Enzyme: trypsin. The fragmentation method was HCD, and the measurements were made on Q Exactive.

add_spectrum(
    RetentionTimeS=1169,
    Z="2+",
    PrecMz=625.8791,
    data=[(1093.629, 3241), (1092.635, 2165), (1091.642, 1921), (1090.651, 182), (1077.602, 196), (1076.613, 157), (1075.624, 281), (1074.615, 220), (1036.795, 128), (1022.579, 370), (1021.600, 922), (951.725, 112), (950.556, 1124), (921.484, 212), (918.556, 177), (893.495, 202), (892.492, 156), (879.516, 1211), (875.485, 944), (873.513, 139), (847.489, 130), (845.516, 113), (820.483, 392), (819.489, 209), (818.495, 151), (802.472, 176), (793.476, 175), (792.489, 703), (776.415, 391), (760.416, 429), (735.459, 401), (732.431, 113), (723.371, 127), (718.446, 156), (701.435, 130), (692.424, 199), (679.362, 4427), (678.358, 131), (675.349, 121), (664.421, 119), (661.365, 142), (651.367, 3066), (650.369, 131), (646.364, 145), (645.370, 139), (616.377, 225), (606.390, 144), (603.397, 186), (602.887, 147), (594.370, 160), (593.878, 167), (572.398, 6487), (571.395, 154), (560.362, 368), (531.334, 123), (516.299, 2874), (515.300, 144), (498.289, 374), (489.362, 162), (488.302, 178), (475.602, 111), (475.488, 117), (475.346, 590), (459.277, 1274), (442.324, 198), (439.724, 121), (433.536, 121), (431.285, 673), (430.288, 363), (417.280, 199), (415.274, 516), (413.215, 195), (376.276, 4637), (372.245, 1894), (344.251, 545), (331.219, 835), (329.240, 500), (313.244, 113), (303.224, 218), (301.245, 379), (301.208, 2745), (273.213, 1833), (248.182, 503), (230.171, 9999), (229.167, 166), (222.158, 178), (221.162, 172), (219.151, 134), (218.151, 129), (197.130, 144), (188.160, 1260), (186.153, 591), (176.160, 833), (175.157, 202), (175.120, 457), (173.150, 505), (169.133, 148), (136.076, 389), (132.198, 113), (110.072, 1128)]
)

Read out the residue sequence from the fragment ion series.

Neutral mass 1249.744 Da (precursor m/z 625.8791, 2+).

In the y series, reading runs from the C-terminus and begins at water plus a proton (19.018):
y1 376.276: +357.258 = K(+229.16)
y2 475.346: +99.070 = V
y3 572.398: +97.052 = P
y4 735.459: +163.061 = Y
y5 792.489: +57.030 = G
y6 879.516: +87.027 = S
y7 950.556: +71.040 = A
Beyond the last y ion, up to the whole peptide (MH+): 300.19 = A with the terminal +229.16

b ions in order from the N-terminus, measured from a proton (1.007):
b1 301.208: +300.201 = A with the terminal +229.16
b2 372.245: +71.037 = A
b3 459.277: +87.032 = S
b4 516.299: +57.022 = G
b5 679.362: +163.063 = Y
b6 776.415: +97.053 = P
b7 875.485: +99.070 = V
Beyond the last b ion, up to the whole peptide (MH+, less water): 357.26 = K(+229.16)

With a calculated mass of 1249.744 Da, [TMT6plex]-AASGYPVK[TMT6plex] is the matched peptide.

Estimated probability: 99%
Peak annotations:
| m/z | ion |
|---|---|
| 376.276 | y1 |
| 475.346 | y2 |
| 572.398 | y3 |
| 735.459 | y4 |
| 792.489 | y5 |
| 879.516 | y6 |
| 950.556 | y7 |
| 301.208 | b1 |
| 372.245 | b2 |
| 459.277 | b3 |
| 516.299 | b4 |
| 679.362 | b5 |
| 776.415 | b6 |
| 875.485 | b7 |
| 498.289 | b4-H2O |
| 273.213 | a1 |
| 344.251 | a2 |
| 431.285 | a3 |
| 488.302 | a4 |
| 651.367 | a5 |
| 847.489 | a7 |
| 169.133 | PV-CO internal |
| 197.130 | PV internal |
| 136.076 | imm Y |
| 230.171 | tag ion |